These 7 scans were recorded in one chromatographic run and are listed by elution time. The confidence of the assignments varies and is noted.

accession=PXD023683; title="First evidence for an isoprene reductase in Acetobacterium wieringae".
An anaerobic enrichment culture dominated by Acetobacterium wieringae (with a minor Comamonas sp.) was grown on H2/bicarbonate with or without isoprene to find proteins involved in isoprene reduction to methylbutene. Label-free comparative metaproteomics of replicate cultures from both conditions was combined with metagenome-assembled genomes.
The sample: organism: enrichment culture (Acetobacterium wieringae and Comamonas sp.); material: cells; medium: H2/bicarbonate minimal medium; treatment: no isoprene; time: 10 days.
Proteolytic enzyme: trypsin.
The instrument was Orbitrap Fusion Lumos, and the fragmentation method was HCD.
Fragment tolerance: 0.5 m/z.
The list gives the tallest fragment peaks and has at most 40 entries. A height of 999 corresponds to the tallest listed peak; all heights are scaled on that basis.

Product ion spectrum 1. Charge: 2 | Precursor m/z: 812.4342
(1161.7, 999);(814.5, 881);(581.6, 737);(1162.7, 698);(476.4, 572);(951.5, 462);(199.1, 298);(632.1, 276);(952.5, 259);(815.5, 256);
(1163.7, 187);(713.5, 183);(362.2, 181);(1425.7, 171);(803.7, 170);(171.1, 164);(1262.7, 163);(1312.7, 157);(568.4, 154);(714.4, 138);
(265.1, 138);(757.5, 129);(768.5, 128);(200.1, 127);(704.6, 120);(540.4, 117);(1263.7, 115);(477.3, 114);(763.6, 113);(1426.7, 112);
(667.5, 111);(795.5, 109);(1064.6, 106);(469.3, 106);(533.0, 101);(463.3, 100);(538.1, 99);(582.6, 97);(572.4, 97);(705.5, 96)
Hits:
  VVYTPLHGSGNQPVR (confident, 99%)
PTMs: none
Elemental formula: C72H114N22O21
Order not shown by the fragments: S9-R15
Annotation: {"a(2)+": 171.1, "b(2)+": 199.1, "b(3)+": 362.2, "b(4)+": 463.3, "y(9)++": 476.4, "y(10)++": 533.0, "y(11)-H2O++": 572.4, "y(11)++": 581.6, "y(12)++": 632.1, "y(13)-H2O++": 704.6, "y(13)++": 713.5, "y(7)+": 757.5, "precursor-H2O++": 803.7, "y(8)+": 814.5, "y(8)+ iso1": 815.5, "y(9)+": 951.5, "y(9)+ iso1": 952.5, "y(10)+": 1064.6, "y(11)+": 1161.7, "y(11)+ iso1": 1162.7, "y(12)+": 1262.7, "y(12)+ iso1": 1263.7, "y(13)+": 1425.7, "y(13)+ iso1": 1426.7}

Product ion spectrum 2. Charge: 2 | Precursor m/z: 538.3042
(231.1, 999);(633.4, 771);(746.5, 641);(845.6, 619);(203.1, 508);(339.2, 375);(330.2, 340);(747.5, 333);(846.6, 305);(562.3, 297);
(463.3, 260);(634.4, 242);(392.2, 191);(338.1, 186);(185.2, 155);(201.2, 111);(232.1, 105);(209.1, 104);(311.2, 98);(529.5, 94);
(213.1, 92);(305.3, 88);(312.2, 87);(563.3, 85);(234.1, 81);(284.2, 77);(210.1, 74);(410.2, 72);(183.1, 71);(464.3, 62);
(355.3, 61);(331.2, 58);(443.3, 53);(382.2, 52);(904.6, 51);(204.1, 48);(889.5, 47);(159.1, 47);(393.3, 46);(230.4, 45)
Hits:
  TEVLAVASASK (confident, 99%)
PTMs: none
Elemental formula: C46H82N12O17
Order not shown by the fragments: T1-E2, S10-K11
Annotation: {"a(2)+": 203.1, "b(2)-H2O+": 213.1, "b(2)+": 231.1, "y(2)+": 234.1, "y(3)+": 305.3, "b(3)+": 330.2, "y(4)+": 392.2, "y(4)+ iso1": 393.3, "b(4)+": 443.3, "y(5)+": 463.3, "y(5)+ iso1": 464.3, "precursor-H2O++": 529.5, "y(6)+": 562.3, "y(6)+ iso1": 563.3, "y(7)+": 633.4, "y(7)+ iso1": 634.4, "y(8)+": 746.5, "y(8)+ iso1": 747.5, "y(9)+": 845.6, "y(9)+ iso1": 846.6}

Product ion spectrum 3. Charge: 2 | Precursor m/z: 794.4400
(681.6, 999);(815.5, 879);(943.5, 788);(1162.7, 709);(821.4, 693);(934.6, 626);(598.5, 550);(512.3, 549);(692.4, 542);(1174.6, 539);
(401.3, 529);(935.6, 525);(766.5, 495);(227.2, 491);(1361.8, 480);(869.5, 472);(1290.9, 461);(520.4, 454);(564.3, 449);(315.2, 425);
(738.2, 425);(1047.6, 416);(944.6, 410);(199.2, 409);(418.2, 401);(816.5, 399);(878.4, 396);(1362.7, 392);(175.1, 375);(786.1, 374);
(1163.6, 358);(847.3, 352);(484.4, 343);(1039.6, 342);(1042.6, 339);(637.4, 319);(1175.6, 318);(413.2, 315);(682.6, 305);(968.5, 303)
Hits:
  LLAQDLLEKYPER (confident, 99%)
PTMs: none
Elemental formula: C72H118N18O22
Order not shown by the fragments: P11-E12
Annotation: {"y(1)+": 175.1, "a(2)+": 199.2, "b(2)+": 227.2, "y(3)+": 401.3, "y(4)+": 564.3, "y(11)++": 681.6, "y(5)+": 692.4, "y(12)++": 738.2, "y(6)+": 821.4, "y(7)+": 934.6, "y(8)+": 1047.6, "y(9)+": 1162.7, "y(9)+ iso1": 1163.6, "y(10)+": 1290.9, "y(11)+": 1361.8, "y(11)+ iso1": 1362.7}

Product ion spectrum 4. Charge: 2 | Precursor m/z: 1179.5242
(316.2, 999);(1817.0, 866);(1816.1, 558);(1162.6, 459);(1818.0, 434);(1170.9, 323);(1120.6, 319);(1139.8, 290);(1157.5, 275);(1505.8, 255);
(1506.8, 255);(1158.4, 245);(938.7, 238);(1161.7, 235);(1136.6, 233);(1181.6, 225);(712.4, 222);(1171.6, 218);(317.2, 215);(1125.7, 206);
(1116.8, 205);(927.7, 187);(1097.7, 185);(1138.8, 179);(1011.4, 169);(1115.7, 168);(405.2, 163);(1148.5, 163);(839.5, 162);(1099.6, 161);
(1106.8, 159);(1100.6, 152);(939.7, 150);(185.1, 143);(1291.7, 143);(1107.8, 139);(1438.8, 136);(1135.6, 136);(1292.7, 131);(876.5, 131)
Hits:
  EAEEAGADFFGEDDMIDKIQK (tentative, 60%)
Annotation: {"precursor-H2O++": 1170.9, "y(11)+": 1291.7, "y(11)+ iso1": 1292.7, "y(12)+": 1438.8}

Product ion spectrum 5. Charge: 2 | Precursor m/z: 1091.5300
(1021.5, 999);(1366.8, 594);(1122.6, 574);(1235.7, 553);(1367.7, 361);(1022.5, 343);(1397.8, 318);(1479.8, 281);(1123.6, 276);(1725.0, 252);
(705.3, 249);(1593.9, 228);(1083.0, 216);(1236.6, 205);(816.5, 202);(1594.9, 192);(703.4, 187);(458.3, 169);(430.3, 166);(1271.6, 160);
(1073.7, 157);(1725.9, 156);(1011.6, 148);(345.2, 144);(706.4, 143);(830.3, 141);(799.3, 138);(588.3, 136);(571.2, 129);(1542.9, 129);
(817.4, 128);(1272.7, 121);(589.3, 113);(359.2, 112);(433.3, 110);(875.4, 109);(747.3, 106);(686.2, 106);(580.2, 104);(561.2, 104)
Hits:
  SEAGLMNLMLTPSMNTSEKK (fairly confident, 90%)
PTMs: none
Elemental formula: C90H156N24O32S3
Order not shown by the fragments: S1-G4, P12-M14, N15-K20
Annotation: {"b(4)+": 345.2, "a(5)+": 430.3, "b(5)+": 458.3, "b(6)-H2O+": 571.2, "b(6)+": 589.3, "b(7)-NH3+": 686.2, "b(7)+": 703.4, "y(6)+": 706.4, "b(8)-NH3+": 799.3, "b(8)+": 816.5, "b(8)+ iso1": 817.4, "y(9)+": 1021.5, "y(9)+ iso1": 1022.5, "y(10)+": 1122.6, "y(10)+ iso1": 1123.6, "y(11)+": 1235.7, "y(11)+ iso1": 1236.6, "y(12)+": 1366.8, "y(12)+ iso1": 1367.7, "y(13)+": 1479.8, "y(14)+": 1593.9, "y(14)+ iso1": 1594.9, "y(15)+": 1725.0, "y(15)+ iso1": 1725.9}

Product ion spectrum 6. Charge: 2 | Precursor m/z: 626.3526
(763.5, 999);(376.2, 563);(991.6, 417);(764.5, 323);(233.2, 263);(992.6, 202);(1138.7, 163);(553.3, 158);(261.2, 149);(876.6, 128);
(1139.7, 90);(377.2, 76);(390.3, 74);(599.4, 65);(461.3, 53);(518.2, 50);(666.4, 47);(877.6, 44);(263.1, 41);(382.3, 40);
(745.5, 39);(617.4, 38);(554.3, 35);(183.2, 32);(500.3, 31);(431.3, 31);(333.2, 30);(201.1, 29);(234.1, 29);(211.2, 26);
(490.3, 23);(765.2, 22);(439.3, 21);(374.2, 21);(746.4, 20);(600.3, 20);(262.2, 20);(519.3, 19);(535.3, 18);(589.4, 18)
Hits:
  IFDIPIYGSVK (confident, 99%)
PTMs: none
Elemental formula: C61H94N12O16
Order not shown by the fragments: S9-K11
Annotation: {"a(2)+": 233.2, "b(2)+": 261.2, "y(3)+": 333.2, "b(3)+": 376.2, "b(3)+ iso1": 377.2, "y(7)++": 382.3, "y(4)+": 390.3, "a(4)+": 461.3, "y(5)-H2O+": 535.3, "y(5)+": 553.3, "y(5)+ iso1": 554.3, "precursor-H2O++": 617.4, "y(6)+": 666.4, "y(7)-H2O+": 745.5, "y(7)+": 763.5, "y(7)+ iso1": 764.5, "y(8)+": 876.6, "y(8)+ iso1": 877.6, "y(9)+": 991.6, "y(9)+ iso1": 992.6, "y(10)+": 1138.7, "y(10)+ iso1": 1139.7}

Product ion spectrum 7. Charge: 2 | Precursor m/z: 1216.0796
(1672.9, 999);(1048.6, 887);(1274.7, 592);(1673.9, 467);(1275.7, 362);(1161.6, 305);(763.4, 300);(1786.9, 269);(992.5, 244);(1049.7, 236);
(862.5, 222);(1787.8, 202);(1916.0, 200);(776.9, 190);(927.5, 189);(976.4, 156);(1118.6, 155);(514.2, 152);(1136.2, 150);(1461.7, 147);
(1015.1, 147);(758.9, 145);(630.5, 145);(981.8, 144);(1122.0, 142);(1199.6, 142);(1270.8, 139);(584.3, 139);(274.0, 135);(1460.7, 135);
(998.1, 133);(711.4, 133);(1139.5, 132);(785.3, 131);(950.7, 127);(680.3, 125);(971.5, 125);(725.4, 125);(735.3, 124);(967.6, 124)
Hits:
  AAMLEENPDSVLIGEVWEDASR (fairly confident, 90%)
PTMs: none
Elemental formula: C104H163N27O38S
Order not shown by the fragments: A1-E5, P8-D9, S10-V11, G14-E15, W17-R22
Annotation: {"y(6)+": 763.4, "y(7)+": 862.5, "b(9)+": 971.5, "y(9)+": 1048.6, "y(9)+ iso1": 1049.7, "y(20)-H2O++": 1136.2, "b(11)-H2O+": 1139.5, "y(10)+": 1161.6, "b(12)+": 1270.8, "y(11)+": 1274.7, "y(11)+ iso1": 1275.7, "y(13)+": 1460.7, "y(13)+ iso1": 1461.7, "y(15)+": 1672.9, "y(15)+ iso1": 1673.9, "y(16)+": 1786.9, "y(16)+ iso1": 1787.8, "y(17)+": 1916.0}